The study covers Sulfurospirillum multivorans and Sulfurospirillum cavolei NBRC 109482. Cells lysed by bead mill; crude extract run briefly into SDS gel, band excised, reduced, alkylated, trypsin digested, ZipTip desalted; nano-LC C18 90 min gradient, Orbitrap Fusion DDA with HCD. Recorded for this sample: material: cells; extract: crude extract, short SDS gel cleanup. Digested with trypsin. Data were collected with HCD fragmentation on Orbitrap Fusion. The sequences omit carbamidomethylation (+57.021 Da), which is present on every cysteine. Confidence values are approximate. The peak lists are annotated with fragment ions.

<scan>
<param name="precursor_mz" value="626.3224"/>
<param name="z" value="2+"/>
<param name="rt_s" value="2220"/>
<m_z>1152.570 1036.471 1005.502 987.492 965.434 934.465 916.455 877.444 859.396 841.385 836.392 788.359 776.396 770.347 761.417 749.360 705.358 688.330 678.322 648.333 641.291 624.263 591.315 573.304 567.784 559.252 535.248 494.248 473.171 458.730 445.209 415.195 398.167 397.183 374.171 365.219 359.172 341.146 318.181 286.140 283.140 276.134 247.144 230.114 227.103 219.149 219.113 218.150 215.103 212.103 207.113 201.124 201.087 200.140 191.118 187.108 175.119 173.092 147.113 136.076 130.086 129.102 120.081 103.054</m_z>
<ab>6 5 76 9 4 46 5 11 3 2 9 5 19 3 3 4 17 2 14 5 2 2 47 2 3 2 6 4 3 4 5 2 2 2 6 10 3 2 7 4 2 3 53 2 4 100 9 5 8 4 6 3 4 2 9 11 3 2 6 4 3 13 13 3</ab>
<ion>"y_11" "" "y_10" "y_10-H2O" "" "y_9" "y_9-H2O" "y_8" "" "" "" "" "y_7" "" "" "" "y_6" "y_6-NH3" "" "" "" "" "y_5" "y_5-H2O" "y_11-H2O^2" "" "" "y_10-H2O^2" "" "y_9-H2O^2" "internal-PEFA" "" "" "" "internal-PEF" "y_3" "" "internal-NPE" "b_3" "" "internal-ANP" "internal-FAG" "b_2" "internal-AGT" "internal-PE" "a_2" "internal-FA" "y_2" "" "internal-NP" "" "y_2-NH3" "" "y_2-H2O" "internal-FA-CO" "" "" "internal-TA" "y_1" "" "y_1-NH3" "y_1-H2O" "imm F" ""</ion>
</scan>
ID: VFAGTANPEFAK (99%)
Modified residues: none; Chemical formula: C58H86N14O17; Theoretical neutral mass: 1250.6295 Da; Precursor error: +0.6 ppm; Matched intensity: 81%; Bonds covered: 10 of 11; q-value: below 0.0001; Protein's organism: Sulfurospirillum multivorans; Stretches of unproven order: P8-E9
Probable co-eluting peptide: DVAESAPSFGDR [z=2] - y_1 175.119, b_2 215.103, b_3 286.140, y_6 678.322, y_7 749.360, y_8 836.392, y_9 965.434, y_10 1036.471